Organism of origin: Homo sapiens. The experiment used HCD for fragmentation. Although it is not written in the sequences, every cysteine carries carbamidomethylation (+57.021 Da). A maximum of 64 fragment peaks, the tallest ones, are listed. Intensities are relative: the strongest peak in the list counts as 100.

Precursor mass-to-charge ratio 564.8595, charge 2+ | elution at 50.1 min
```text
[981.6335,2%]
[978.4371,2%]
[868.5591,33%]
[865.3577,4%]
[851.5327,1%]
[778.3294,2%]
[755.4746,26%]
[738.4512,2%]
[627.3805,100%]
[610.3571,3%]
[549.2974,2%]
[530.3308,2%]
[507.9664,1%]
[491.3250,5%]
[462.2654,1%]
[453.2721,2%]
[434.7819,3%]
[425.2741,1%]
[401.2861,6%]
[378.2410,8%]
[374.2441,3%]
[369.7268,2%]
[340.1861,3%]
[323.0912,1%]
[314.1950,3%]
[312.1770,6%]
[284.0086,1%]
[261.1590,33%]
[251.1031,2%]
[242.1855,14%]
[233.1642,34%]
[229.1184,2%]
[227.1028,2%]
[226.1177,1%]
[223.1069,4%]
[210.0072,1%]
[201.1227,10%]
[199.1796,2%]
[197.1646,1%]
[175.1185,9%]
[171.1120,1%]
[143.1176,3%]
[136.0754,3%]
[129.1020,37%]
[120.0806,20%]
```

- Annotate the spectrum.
  * 175.12 = y1 +R
* 401.29 = y3 +LL
* 530.33 = y4 +E
* 627.38 = y5 +P
* 314.20 = y5^2
* 755.47 = y6 +K
* 378.24 = y6^2
* 868.56 = y7 +L
* 434.78 = y7^2
* 981.63 = y8 +L
* 491.33 = y8^2
* 261.16 = b2 +FL
* 374.24 = b3 +L
* 610.36 = y5-17
* 738.45 = y6-17
* 369.73 = y6-17^2
* 851.53 = y7-17
* 233.16 = a2
* 227.10 = internal-PE
* 242.19 = internal-LK
* 340.19 = internal-PEL
* 453.27 = internal-PELL
* 120.08 = imm(F)

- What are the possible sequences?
  1. FLLKPELLR 0.99

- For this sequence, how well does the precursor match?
  We calculate m/z 564.8606, so the error is -2.0 ppm.

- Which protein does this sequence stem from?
  ATP-dependent RNA helicase DDX39A (DDX39A, O00148), residues 49 to 57 (other genes whose proteins hold it: 1).